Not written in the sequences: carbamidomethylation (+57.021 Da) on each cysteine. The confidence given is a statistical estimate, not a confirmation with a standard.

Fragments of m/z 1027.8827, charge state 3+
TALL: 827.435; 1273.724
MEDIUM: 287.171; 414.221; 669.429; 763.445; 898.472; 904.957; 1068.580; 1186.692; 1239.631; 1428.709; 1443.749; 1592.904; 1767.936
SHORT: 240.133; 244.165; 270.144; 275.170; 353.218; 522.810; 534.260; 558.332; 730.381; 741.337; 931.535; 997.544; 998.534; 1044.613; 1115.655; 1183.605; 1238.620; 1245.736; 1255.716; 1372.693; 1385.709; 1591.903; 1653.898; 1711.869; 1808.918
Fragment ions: 534.260 = y6, 730.381 = y8, 827.435 = y9, 414.221 = y9^2, 898.472 = y10, 997.544 = y11, 1068.580 = y12, 1183.605 = y13, 1428.709 = y16, 1711.869 = y19, 1808.918 = y20, 904.957 = y20^2, 763.445 = b7, 931.535 = b9, 1044.613 = b10, 522.810 = b10^2, 1115.655 = b11, 558.332 = b11^2, 1186.692 = b12, 1273.724 = b13, 240.133 = b4-17^2, 1255.716 = b13-18, 998.534 = b21-18^2, 1245.736 = a13, 353.218 = internal-PALA
Call: RLPEAPVPALAASPPSVGSTDAVAPPVSGASGR
Estimated confidence: fairly confident, 90%
Molecular formula: C134H221N39O44
Calculated monoisotopic mass: 3080.6255 Da
Matched intensity: 70%
Cleavages seen: 15 of 32
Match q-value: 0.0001
Order taken from the database: R1-V7, P8-A9, P15-V17, G18-T20, P26-V27, S28-R33

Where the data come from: The analysed material came from Toxoplasma gondii GT1. Sample conditions: material: tachyzoites. Digestion was done with trypsin. Spectra from Q Exactive.